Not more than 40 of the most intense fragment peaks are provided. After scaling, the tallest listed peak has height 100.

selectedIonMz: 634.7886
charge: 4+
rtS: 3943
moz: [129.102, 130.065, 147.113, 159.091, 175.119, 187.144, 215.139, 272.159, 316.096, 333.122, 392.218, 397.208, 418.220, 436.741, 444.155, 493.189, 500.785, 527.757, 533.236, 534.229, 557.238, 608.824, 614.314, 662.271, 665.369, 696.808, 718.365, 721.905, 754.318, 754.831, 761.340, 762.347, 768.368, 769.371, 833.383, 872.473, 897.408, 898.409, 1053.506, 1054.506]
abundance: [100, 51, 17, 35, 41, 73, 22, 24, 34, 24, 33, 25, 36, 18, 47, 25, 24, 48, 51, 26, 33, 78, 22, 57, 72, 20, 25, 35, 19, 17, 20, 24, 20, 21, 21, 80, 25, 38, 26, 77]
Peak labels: 175.119 = y1, 418.220 = y3, 533.236 = y4, 718.365 = y6, 833.383 = y7, 696.808 = y13^2, 754.318 = y14^2, 614.314 = b6, 159.091 = immonium W
Leading candidate: KTEPSAWTQDTGDTNAN(+0.98)GKDWGR
Conf.: 85%
Formula: C106H158N32O41; Monoisotopic mass: 2535.1262 Da; Explained intensity: 18%; Bonds covered: 8 of 22; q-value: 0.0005; Precursor neutral mass: 2535.125 Da; Order taken from the database: K1-A6, W7-Q9, T11-A16, G18-K19, W21-G22

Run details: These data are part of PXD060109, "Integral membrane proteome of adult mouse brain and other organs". Source organism: Mus musculus. Sample conditions: genotype: wild type; material: forebrain; extract: integral membrane fraction (carbonate-extracted); time: adult. Protease used: trypsin.